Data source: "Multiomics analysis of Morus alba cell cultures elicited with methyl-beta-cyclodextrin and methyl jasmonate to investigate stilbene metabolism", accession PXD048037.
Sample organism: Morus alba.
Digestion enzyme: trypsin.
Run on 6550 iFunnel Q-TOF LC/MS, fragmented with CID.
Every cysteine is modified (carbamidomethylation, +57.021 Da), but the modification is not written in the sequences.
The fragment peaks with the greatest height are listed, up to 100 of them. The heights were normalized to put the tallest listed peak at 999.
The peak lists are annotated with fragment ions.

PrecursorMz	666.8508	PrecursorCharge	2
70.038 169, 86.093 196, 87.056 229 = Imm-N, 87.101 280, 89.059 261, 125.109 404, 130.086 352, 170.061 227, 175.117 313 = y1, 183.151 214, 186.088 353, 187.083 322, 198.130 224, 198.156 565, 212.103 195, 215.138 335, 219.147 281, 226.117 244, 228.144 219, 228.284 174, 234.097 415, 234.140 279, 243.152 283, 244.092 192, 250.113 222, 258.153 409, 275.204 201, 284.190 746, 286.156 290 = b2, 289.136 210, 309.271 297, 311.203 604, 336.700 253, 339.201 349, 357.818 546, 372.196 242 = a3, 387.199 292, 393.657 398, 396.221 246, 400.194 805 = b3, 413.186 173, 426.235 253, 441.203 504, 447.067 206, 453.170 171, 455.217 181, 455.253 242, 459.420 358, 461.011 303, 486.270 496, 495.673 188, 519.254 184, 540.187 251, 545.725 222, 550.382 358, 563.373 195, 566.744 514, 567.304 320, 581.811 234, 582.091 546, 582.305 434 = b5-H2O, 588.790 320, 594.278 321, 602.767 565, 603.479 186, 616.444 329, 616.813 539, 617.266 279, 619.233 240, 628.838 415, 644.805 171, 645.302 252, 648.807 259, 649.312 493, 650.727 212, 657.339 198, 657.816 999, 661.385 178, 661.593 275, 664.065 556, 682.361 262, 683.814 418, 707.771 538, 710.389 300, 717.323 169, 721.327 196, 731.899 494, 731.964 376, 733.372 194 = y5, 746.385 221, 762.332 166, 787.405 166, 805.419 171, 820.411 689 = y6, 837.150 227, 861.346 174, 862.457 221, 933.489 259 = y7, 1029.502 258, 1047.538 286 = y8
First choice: VWNLSNCK(carb)LR
Match confidence: toss-up
Close rivals: none